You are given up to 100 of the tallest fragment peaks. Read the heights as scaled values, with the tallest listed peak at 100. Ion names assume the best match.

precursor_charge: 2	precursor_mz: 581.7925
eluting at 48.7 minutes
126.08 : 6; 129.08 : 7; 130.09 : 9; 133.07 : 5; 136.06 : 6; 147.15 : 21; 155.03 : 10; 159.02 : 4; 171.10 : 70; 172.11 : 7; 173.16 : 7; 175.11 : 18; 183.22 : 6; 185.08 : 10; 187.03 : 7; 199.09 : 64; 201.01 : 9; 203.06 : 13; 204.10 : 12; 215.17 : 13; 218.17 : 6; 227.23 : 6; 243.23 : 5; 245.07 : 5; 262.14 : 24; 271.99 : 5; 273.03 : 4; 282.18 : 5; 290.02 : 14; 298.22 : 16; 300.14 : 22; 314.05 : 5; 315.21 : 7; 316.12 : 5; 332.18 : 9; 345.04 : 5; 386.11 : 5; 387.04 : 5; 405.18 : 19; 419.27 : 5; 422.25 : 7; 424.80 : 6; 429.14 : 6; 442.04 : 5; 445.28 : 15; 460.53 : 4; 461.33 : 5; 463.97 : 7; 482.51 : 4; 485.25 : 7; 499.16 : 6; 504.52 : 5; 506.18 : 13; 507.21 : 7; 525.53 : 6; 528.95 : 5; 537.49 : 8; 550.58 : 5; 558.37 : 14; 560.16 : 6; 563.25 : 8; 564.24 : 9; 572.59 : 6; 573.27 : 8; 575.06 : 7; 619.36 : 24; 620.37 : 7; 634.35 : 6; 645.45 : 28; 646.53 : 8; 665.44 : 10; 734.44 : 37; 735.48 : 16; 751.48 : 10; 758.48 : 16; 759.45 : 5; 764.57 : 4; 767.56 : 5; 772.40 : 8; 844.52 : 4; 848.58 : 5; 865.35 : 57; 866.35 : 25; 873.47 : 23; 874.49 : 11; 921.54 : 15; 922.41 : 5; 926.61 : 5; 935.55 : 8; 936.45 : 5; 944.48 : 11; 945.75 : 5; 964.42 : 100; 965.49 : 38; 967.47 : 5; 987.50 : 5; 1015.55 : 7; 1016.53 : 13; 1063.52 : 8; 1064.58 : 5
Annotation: {"175.11": "y1 +R", "290.02": "y2 +D", "419.27": "y3 +E", "506.18": "y4 +S", "619.36": "y5 +L", "734.44": "y6 +D", "865.35": "y7 +M", "964.42": "y8 +V", "1063.52": "y9 +V", "199.09": "b2 +VV", "298.22": "b3 +V", "873.47": "b8", "171.10": "a2", "620.37": "y5 13C", "735.48": "y6 13C", "866.35": "y7 13C", "874.49": "b8 13C", "965.49": "y8 13C", "1064.58": "y9 13C"}
Putative IDs:
* VVVMDLSEDR, probability 99%
Elemental formula: C48H83N13O18S | Theoretical neutral mass: 1161.5700 Da | Error: +0.4 ppm | Order taken from the database: none

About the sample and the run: Digested with trypsin. Instrument: Orbitrap Fusion; fragmentation: HCD. Fragments were measured at unit resolution, so match them within 0.5 m/z.